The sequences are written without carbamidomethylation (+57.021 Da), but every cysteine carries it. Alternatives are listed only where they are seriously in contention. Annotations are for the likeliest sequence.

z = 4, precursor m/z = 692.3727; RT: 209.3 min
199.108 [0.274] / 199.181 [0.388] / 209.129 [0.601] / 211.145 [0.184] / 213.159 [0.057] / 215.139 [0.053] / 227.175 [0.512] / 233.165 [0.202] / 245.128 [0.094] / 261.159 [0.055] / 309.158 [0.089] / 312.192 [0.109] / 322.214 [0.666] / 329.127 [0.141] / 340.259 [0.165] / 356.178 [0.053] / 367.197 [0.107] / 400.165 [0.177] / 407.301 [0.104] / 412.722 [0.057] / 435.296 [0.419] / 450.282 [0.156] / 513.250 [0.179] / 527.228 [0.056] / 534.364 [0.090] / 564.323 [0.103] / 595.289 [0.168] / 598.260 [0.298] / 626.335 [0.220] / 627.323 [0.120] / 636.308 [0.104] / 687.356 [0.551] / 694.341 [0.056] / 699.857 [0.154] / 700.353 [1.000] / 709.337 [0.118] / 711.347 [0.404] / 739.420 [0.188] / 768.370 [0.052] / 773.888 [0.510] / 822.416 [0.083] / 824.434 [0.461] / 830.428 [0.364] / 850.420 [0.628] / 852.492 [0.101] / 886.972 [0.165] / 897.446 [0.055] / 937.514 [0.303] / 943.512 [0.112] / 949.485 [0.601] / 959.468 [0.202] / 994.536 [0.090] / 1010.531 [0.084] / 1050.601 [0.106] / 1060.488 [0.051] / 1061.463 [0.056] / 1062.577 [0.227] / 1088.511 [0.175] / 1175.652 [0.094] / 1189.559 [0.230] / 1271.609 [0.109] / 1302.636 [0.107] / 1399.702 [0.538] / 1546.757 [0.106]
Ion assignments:
ion	m/z
y3 +FRK	450.282
y7	959.468
y8 +E	1088.511
y9 +T	1189.559
y9++	595.289
y10 +L	1302.636
y11 +P	1399.702
y11++	700.353
y12 +F	1546.757
y12++	773.888
y13++ +L	830.428
y14++ +L	886.972
y15++ +L	943.512
b8	768.370
b10 +LL	994.536
internal PLT	312.192
internal PAC	329.127
internal LLL	340.259
internal PTPA	367.197
internal PACA	400.165
internal PACAL	513.250
internal PTPAC	527.228
internal PACALL	626.335
Sequence: AVPTPACALLLLFPLTEQHEN[+0.9840]FRK
Match confidence: moderate, 75%
Other contenders: AVPTPACALLLLFPLTEQ[+0.9840]HENFRK - very low, 20%
Same sequence; the site is what is uncertain.
Measured neutral mass: 2765.462 Da

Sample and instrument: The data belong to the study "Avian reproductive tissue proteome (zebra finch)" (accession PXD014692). Species: Taeniopygia guttata. Peptides were generated by digestion with trypsin. Spectra were recorded on Q Exactive using HCD fragmentation.